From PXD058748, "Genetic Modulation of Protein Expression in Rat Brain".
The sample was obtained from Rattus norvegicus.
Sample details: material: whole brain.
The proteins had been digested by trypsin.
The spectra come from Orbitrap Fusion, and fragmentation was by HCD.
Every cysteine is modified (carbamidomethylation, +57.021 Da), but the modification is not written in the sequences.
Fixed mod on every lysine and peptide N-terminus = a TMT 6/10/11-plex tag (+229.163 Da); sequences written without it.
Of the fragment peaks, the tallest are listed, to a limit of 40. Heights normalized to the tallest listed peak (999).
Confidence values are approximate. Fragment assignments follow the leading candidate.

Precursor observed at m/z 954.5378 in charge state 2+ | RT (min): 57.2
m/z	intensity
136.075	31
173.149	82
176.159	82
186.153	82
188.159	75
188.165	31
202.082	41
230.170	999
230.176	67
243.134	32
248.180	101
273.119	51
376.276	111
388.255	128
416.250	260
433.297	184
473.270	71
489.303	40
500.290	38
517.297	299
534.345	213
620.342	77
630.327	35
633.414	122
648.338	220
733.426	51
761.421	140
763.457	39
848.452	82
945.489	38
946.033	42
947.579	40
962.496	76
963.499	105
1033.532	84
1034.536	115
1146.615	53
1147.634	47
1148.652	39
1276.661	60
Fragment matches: 376.276 = y1 +K | 433.297 = y2 +G | 534.345 = y3 +T | 633.414 = y4 +V | 416.250 = b1 +W | 517.297 = b2 +T | 648.338 = b3 +M | 761.421 = b4 +L | 848.452 = b5 +S | 962.496 = b6 +N | 1033.532 = b7 +A | 1146.615 = b8 +L | 630.327 = b3-H2O | 388.255 = a1 | 489.303 = a2 | 620.342 = a3 | 733.426 = a4 | 202.082 = int(SN) | 243.134 = int(LE) | 273.119 = int(SNA) | 230.170 = intact tag
Shortlist:
* WTMLSNALEVTGK: almost certain, 99%
PTMs: only the fixed ones
Theoretical neutral mass: 1907.0592 Da
Share of listed intensity explained: 74%
Cleavages seen: 12 of 12
From protein: Alpha-1B-glycoprotein (A1bg, Q9EPH1)
Position in protein: 114-126
Taxon: Rattus norvegicus
Order not shown by the fragments: none